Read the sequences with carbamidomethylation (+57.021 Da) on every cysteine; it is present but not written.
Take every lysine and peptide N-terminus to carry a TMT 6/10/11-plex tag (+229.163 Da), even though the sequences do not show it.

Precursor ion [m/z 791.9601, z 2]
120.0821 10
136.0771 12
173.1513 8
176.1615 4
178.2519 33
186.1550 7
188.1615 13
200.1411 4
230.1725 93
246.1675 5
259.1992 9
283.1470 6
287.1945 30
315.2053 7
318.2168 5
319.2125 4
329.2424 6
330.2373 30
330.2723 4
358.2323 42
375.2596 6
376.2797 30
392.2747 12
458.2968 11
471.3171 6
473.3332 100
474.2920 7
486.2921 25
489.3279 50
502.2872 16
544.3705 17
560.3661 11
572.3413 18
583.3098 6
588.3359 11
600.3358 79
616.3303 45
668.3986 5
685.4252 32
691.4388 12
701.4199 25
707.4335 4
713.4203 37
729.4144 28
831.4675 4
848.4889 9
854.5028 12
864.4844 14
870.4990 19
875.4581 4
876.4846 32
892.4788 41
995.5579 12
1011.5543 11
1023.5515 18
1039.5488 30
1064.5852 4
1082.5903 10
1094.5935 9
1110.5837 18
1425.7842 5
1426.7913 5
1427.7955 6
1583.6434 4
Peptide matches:
#1 GAQNIYFAP(+15.99)K (prob. 65%)
Neutral mass: 1581.906 Da
Matched peaks: 376.2797 is y1 | 489.3279 is y2 | 560.3661 is y3 | 707.4335 is y4 | 870.4990 is y5 | 287.1945 is b1 | 358.2323 is b2 | 486.2921 is b3 | 600.3358 is b4 | 713.4203 is b5 | 876.4846 is b6 | 1023.5515 is b7 | 1094.5935 is b8 | 471.3171 is y2-H2O | 583.3098 is b4-NH3 | 259.1992 is a1 | 330.2373 is a2 | 458.2968 is a3 | 572.3413 is a4 | 685.4252 is a5 | 848.4889 is a6 | 995.5579 is a7 | 120.0821 is immonium F | 136.0771 is immonium Y | 230.1725 is cleaved tag

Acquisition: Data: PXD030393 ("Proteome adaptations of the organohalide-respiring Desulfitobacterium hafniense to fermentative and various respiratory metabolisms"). The sample was obtained from Desulfitobacterium hafniense DCB-2. The sample: strain: DCB-2; material: cells; extract: OFF-Gel peptide fraction; fraction: 12. Digestion of the proteins employed trypsin. Fragmentation by HCD; spectra measured on Orbitrap Fusion Lumos.